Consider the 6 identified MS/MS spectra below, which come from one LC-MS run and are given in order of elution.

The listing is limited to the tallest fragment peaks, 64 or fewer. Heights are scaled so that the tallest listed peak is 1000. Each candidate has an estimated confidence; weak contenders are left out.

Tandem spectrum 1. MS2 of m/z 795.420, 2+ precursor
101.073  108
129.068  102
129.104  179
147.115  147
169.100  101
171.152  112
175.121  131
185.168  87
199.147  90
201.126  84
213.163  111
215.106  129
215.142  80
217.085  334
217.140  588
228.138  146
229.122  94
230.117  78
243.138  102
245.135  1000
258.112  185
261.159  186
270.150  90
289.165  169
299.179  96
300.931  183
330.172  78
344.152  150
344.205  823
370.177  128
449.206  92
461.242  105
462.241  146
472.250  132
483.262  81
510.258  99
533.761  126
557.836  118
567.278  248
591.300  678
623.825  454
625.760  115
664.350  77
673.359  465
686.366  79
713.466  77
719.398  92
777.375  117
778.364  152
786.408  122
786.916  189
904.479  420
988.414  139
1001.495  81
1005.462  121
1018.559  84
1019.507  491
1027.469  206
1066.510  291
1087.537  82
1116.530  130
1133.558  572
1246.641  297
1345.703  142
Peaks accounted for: 147.115 is y1 +K | 261.159 is y2 +N | 1018.559 is y9 | 1133.558 is y10 +D | 1246.641 is y11 +L | 623.825 is y11^2 | 215.106 is b2 +VD | 344.152 is b3 +E | 129.104 is y1-H2O | 786.408 is parent-H2O^2 | 786.916 is parent-H2O^2 M+1
Top candidate: VDELDSSIINKDNK
Probability correct: 0.90
Modified residues: none
Explained intensity: 20%
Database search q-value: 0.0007
Order not shown by the fragments: V1-D2, S6-D12

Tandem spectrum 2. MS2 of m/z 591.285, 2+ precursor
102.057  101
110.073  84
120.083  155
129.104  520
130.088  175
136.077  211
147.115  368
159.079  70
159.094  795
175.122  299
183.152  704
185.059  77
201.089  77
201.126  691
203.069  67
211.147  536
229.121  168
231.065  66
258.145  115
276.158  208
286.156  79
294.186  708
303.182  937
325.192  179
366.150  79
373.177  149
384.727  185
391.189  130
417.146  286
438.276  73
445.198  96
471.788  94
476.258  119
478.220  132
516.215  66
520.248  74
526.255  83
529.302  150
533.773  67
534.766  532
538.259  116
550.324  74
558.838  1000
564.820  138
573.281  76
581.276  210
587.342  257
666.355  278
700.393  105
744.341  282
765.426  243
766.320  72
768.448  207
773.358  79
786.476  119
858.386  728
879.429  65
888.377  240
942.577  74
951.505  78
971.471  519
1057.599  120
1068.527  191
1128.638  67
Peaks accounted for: 147.115 is y1 +K | 294.186 is y2 +F | 538.259 is y4 +ED | 666.355 is y5 +K | 765.426 is y6 +V | 951.505 is y7 +W | 476.258 is y7^2 | 533.773 is y8^2 +D | 231.065 is b2 +DD | 417.146 is b3 +W | 516.215 is b4 +V | 773.358 is b6 +KE | 129.104 is y1-H2O | 130.088 is y1-NH3 | 520.248 is y4-H2O | 203.069 is a2 | 373.177 is KED internal | 102.057 is imm. E | 120.083 is imm. F | 159.094 is imm. W
Top candidate: DDWVKEDFK
Probability correct: 0.99
Modified residues: none
Explained intensity: 30%
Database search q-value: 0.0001
Order not shown by the fragments: none

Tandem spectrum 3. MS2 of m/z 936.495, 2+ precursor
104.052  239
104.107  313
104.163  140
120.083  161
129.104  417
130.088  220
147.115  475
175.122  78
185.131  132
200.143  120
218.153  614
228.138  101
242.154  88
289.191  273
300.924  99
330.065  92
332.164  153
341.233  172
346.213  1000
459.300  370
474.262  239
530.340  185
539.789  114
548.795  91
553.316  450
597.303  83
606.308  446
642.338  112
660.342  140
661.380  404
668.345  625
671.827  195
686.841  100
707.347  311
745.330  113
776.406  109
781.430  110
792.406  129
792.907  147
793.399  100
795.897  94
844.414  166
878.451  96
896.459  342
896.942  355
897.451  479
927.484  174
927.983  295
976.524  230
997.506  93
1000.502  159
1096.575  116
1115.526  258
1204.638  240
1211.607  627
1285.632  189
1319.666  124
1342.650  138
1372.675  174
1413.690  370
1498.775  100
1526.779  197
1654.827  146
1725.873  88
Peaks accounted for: 147.115 is y1 +K | 218.153 is y2 +A | 289.191 is y3 +A | 346.213 is y4 +G | 459.300 is y5 +I | 530.340 is y6 +A | 661.380 is y7 +M | 776.406 is y8 +D | 976.524 is y10 +TV | 1204.638 is y12 +ID | 1319.666 is y13 +D | 660.342 is y13^2 | 341.233 is b3 +RIA | 553.316 is b5 +PD | 668.345 is b6 +D | 781.430 is b7 +I | 896.459 is b8 +D | 997.506 is b9 +T | 1096.575 is b10 +V | 548.795 is b10^2 | 1211.607 is b11 +D | 606.308 is b11^2 | 1342.650 is b12 +M | 671.827 is b12^2 | 1413.690 is b13 +A | 707.347 is b13^2 | 1526.779 is b14 +I | 792.406 is b15^2 +G | 1654.827 is b16 +A | 1725.873 is b17 +A | 129.104 is y1-H2O | 130.088 is y1-NH3 | 200.143 is y2-H2O | 878.451 is b8-H2O | 539.789 is b10-H2O^2 | 597.303 is b11-H2O^2 | 1498.775 is a14 | 927.484 is parent-H2O^2 | 927.983 is parent-NH3^2 | 185.131 is IA internal | 242.154 is AIG internal | 104.052 is imm. M | 792.907 is b15^2 M+1
Top candidate: RIAPDDIDTVDMAIGAAK
Probability correct: 0.99
Modified residues: none
Explained intensity: 75%
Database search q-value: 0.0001
Order not shown by the fragments: R1-A3, P4-D5

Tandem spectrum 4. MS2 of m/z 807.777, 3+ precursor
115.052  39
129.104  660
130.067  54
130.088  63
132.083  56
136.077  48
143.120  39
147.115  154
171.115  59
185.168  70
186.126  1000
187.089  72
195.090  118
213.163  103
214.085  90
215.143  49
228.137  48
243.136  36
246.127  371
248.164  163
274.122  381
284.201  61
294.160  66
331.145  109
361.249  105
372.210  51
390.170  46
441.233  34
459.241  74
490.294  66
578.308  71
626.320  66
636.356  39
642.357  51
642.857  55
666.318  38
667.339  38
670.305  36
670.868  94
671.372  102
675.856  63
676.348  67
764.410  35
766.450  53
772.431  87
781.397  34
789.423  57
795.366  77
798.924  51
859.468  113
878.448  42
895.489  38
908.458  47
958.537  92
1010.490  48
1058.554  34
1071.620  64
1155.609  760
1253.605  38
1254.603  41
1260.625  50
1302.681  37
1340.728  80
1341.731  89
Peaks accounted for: 147.115 is y1 +K | 772.431 is y7 | 859.468 is y8 +S | 958.537 is y9 +V | 1071.620 is y10 +L | 195.090 is b2 +GH | 294.160 is b3 +V | 670.305 is b7 | 1010.490 is b11 | 626.320 is b13^2 +LQ | 675.856 is b14^2 +V | 129.104 is y1-H2O | 130.088 is y1-NH3 | 667.339 is b14-NH3^2
Top candidate: GHVGATM[Oxidation]PGSVLQVLVSPGDKVEK
Probability correct: 0.90
Modified residues: oxidation on M7
Explained intensity: 24%
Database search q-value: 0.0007
Order not shown by the fragments: G1-H2, G4-M7, P8-V11, L12-Q13, P18-E23

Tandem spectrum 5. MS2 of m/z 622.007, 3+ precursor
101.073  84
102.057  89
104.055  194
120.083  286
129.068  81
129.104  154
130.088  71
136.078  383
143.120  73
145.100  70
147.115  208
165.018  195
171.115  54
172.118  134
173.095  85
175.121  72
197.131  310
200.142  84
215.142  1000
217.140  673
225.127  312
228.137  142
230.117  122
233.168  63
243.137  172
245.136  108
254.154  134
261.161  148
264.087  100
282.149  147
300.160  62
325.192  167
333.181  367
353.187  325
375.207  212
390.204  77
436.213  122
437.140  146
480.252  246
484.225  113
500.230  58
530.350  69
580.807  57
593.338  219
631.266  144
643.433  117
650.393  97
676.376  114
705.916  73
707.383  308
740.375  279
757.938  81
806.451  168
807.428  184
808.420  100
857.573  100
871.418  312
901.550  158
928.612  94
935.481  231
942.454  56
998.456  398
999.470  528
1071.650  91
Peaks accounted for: 175.121 is y1 +R | 530.350 is y4 +NLK | 643.433 is y5 +L | 857.573 is y7 +TI | 928.612 is y8 +A | 650.393 is y11^2 +EEL | 757.938 is y13^2 +SQ | 200.142 is y3-NH3^2 | 705.916 is y12-NH3^2 | 102.057 is a1 | 101.073 is imm. Q | 136.078 is imm. Y
Top candidate: EGYSQEELATILNLKR
Probability correct: 0.90
Modified residues: none
Explained intensity: 12%
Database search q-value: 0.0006
Order not shown by the fragments: E1-Y3, S4-Q5, E6-L8, T10-I11, N13-K15
Likely also present: ELGAMM[Oxidation]LFGEK, charge 2, m/z 621.31; its peaks: 147.115 is y1 | 243.137 is b2 | 300.160 is b3 | 333.181 is y3 | 480.252 is y4 | 593.338 is y5 | 740.375 is y6 | 871.418 is y7 | 942.454 is y8 | 999.470 is y9

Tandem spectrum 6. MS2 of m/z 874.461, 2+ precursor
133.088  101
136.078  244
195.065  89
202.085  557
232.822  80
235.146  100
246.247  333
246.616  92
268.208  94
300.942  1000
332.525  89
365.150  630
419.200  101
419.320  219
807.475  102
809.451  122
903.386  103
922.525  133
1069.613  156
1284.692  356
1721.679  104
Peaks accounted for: 809.451 is y7 | 922.525 is y8 +I | 1069.613 is y9 +F | 1284.692 is y11 +SQ | 202.085 is b2 +SN | 365.150 is b3 +Y | 136.078 is imm. Y
Top candidate: SNYVSQFIESFSVLK
Probability correct: 0.90
Modified residues: none
Explained intensity: 46%
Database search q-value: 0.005
Order not shown by the fragments: S1-N2, S5-Q6, E9-K15

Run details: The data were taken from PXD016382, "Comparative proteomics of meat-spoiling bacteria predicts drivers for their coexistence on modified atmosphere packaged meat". Conditions of this sample: material: bacterial cells; medium: meat simulation medium; time: exponential growth phase. Proteins were subjected to digestion with trypsin. Fragmentation: HCD; instrument: Q Exactive HF-X.